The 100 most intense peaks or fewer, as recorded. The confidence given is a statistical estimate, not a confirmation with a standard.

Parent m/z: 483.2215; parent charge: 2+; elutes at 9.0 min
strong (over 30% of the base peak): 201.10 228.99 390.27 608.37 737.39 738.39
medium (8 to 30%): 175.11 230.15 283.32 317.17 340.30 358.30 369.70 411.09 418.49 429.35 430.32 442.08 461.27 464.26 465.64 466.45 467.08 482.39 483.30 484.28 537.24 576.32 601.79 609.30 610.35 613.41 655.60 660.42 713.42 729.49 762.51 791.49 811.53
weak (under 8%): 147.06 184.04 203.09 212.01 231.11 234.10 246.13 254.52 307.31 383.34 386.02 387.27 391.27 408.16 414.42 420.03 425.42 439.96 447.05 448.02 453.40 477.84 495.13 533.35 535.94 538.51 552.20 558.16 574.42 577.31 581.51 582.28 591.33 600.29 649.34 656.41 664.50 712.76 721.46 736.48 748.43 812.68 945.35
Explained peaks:
ion	m/z
y1	175.11
y3	390.27
y4	537.24
y5	608.37
y6	737.39
b2	228.99
b3	358.30
b4	429.35
b5	576.32
b7	791.49
y5-NH3	591.33
b3-H2O	340.30
a2	201.10
y3 isotope	391.27
b5 isotope	577.31
y5 isotope	609.30
y6 isotope	738.39
Leading candidate: DLEAM[Oxidation]SQR 99%
Elemental formula: C37H64N12O16S; Error: +0.1 ppm; Matched intensity: 52%; Bond coverage: 5 of 7; Neutral mass: 964.428 Da; Order taken from the database: D1-L2, S6-Q7

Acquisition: Proteins were digested with trypsin. Spectra from LTQ Orbitrap Elite. Low-resolution MS/MS; allow 0.5 m/z on fragment masses.